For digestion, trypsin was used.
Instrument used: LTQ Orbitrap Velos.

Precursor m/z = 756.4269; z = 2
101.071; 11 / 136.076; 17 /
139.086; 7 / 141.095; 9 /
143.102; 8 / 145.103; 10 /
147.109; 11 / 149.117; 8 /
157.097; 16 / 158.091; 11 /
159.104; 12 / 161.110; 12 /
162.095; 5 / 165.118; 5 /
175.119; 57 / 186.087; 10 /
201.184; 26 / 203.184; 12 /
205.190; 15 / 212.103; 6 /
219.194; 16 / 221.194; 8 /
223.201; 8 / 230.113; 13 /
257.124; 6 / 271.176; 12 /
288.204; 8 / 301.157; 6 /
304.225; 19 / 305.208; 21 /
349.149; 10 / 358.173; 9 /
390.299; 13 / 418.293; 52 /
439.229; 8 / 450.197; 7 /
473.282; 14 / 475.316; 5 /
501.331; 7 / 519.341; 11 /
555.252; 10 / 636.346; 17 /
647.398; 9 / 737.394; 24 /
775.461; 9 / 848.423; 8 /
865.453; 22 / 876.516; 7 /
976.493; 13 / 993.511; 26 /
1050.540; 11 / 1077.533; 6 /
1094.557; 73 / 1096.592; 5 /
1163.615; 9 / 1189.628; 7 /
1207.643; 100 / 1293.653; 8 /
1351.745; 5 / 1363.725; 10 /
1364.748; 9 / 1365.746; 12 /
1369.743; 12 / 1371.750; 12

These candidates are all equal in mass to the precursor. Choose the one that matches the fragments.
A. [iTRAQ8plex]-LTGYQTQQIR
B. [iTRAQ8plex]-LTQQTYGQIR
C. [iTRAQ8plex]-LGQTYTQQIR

Answer B: [iTRAQ8plex]-LTQQTYGQIR. Matches (b and y ions) = 7 for A, 14 for B and 6 for C.

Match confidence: 0.99
Identified fragments: 101.071 Q immonium, 136.076 Y immonium, 158.091 y1-NH3, 175.119 y1, 186.087 internal GQ, 212.103 internal TQ-H2O, 230.113 internal TQ, 257.124 internal QQ, 271.176 y2-NH3, 288.204 y2, 349.149 internal YGQ, 358.173 internal TQQ, 390.299 a1, 418.293 b1, 450.197 internal QTYG, 473.282 y4, 501.331 b2-H2O, 519.341 b2, 636.346 y5, 647.398 b3, 737.394 y6, 775.461 b4, 848.423 y7-NH3, 865.453 y7, 876.516 b5, 976.493 y8-NH3, 993.511 y8, 1077.533 y9-NH3, 1094.557 y9, 1096.592 b7